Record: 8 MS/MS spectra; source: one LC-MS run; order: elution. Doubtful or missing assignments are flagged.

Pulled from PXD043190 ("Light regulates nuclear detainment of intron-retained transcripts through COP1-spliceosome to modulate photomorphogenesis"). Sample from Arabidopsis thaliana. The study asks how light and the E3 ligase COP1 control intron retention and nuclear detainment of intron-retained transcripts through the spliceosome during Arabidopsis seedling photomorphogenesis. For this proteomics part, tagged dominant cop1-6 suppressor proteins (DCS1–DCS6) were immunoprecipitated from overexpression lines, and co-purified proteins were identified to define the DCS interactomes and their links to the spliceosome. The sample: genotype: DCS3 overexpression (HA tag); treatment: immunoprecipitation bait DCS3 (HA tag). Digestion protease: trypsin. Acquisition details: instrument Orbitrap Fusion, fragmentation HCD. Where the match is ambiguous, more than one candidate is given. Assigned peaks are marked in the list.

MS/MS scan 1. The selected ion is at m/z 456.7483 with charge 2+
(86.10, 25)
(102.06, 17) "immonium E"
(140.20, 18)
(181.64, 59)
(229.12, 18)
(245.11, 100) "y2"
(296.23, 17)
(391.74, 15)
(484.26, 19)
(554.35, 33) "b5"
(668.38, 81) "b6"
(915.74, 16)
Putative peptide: RQAVVNPE
P(correct): 65%
Runners-up: other, 35%

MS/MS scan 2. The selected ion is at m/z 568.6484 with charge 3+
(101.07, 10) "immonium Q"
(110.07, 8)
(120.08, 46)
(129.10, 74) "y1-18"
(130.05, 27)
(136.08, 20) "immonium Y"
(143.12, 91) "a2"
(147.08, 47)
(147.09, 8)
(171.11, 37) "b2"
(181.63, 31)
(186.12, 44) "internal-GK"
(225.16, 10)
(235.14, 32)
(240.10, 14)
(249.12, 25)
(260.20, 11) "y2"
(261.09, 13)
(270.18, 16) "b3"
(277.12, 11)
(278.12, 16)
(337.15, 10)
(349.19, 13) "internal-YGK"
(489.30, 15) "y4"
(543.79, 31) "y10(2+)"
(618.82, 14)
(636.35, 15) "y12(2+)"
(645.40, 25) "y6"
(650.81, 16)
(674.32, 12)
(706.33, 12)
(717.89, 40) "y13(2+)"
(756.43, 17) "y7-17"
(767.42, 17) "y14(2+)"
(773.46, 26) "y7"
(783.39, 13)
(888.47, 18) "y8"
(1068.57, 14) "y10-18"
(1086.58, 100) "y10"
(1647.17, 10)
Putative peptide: GIVYGKPTN[Deamidated]QGVTQLK
P(correct): 98%
Runners-up: nothing close
Modifications: deamidation on N9; Error: -1.2 ppm

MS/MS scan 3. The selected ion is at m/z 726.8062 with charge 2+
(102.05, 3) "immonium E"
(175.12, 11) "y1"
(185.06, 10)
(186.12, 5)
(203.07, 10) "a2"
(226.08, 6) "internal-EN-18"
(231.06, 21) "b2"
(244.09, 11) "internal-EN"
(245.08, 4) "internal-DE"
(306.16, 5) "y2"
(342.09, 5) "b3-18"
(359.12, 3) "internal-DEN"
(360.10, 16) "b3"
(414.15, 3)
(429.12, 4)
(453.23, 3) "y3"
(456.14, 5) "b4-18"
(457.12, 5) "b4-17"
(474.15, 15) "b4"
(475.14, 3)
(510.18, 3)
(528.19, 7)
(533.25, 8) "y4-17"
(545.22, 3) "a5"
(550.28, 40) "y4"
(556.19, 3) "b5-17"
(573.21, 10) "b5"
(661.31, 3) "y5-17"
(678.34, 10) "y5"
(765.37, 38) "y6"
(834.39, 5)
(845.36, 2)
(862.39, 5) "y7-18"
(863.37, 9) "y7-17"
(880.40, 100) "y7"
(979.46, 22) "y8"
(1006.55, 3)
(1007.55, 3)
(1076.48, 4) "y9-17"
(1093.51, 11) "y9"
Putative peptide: DDENVN[Deamidated]SQPFMR
P(correct): 99%
Runners-up: nothing close
Modifications: deamidation on N6; Error: -0.6 ppm

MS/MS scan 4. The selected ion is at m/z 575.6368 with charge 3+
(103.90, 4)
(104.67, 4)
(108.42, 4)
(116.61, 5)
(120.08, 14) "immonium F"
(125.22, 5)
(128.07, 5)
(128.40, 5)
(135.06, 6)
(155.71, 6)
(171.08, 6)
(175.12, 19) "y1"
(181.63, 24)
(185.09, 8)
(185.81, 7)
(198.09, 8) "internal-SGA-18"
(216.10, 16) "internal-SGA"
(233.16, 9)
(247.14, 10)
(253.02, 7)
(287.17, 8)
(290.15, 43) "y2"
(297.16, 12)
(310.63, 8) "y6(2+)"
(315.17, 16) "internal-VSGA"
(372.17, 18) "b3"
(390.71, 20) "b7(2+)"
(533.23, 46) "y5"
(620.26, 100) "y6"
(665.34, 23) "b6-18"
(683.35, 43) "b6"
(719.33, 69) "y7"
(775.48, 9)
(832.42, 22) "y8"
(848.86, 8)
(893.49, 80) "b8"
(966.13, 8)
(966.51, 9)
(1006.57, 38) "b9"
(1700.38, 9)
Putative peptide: SFHPTLPLIVSGADDR
P(correct): 99%
Runners-up: nothing close
Modifications: none; Error: -0.4 ppm

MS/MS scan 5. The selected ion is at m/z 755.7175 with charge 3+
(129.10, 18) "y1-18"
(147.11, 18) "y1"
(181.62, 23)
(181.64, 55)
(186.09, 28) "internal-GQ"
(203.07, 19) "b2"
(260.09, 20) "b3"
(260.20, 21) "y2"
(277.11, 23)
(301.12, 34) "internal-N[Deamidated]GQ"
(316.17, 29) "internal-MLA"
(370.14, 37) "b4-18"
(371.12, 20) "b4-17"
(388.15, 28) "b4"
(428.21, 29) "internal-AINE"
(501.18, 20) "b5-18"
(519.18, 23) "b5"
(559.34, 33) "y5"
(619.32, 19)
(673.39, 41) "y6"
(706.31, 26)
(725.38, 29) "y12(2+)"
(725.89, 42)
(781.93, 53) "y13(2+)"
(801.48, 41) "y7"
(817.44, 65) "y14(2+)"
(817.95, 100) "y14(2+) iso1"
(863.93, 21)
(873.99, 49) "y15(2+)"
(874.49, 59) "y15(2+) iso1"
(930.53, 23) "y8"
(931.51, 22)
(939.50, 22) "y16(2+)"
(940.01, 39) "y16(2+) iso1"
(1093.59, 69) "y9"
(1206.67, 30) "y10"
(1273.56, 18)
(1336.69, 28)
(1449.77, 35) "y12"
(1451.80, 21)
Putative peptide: SN[Deamidated]GQMLAINEIYEKNPTTIK
P(correct): 98%
Runners-up: nothing close
Modifications: deamidation on N2; Error: -2.3 ppm

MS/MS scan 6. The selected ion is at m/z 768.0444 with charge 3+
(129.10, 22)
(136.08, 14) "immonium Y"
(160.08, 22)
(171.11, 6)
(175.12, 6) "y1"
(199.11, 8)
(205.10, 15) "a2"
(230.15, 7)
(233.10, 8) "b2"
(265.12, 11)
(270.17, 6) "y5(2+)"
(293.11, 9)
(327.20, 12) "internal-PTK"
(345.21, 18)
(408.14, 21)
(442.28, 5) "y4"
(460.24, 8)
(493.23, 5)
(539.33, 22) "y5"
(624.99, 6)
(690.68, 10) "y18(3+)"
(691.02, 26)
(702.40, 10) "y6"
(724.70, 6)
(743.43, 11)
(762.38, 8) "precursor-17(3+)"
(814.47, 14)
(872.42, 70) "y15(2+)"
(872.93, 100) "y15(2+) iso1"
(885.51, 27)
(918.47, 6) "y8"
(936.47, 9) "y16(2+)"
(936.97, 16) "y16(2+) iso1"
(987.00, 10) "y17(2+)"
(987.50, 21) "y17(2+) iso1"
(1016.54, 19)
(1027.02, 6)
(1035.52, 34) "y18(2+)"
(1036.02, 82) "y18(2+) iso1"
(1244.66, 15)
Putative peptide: MTPTKPMVVETFSEYPPLGR with a sodium ion in place of a proton (+21.982 Da) (unlocalised)
P(correct): 40%
Runners-up: other, 60%

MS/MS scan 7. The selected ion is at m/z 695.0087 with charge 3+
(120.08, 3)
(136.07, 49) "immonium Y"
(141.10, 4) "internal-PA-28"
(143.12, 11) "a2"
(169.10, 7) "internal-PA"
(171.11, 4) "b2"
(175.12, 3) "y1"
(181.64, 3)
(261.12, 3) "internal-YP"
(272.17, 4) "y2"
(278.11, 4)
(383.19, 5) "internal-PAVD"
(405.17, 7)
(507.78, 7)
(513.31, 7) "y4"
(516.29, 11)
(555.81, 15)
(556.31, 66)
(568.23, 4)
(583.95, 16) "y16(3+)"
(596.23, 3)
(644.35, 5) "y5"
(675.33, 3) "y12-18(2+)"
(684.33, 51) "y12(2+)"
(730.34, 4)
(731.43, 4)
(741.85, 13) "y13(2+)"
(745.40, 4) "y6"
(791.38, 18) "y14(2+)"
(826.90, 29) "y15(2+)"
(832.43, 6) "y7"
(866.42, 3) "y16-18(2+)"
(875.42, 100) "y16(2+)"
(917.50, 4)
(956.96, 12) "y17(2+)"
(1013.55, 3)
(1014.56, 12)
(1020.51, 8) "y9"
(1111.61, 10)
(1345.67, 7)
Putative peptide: GIYPAVDPLDSTSTMLQPR + a sodium ion in place of a proton (+21.982 Da) (site open)
P(correct): 90%
Runners-up: nothing close
Protein match: ATP synthase subunit beta, chloroplastic (atpB, P19366)

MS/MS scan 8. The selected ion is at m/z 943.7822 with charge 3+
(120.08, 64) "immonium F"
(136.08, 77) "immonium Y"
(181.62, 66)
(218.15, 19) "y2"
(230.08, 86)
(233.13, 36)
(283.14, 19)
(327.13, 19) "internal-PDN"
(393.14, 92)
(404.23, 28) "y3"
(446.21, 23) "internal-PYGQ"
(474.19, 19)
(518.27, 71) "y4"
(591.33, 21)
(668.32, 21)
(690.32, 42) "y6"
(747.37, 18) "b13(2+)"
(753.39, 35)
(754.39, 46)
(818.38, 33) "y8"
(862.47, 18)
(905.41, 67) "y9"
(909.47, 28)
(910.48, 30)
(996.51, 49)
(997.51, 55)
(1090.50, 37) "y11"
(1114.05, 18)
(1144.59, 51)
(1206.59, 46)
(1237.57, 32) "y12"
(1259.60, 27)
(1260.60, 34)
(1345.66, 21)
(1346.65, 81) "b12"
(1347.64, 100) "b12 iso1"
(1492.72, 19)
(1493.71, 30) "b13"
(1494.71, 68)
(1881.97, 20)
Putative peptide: TGPYGQIFRPDNFVFGQSGAGN[Deamidated]NWAK
P(correct): 85%
Runners-up: other, 15%
Modifications: deamidation on N22; Error: -2.1 ppm